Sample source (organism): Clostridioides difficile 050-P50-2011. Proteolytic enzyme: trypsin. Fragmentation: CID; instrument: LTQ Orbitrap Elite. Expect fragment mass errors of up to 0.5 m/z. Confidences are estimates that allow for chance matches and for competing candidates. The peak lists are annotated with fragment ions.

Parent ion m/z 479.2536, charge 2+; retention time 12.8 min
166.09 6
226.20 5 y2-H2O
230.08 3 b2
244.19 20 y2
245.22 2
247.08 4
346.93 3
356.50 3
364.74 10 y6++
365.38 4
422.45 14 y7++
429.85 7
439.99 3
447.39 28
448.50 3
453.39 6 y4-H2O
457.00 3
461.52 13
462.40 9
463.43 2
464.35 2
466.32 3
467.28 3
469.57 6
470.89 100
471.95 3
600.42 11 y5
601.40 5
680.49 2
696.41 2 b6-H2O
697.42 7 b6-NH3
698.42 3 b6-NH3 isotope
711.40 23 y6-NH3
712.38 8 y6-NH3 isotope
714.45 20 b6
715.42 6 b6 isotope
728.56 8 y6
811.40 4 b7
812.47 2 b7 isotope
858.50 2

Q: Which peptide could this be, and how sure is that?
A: NDKENIPK (prob. 0.99)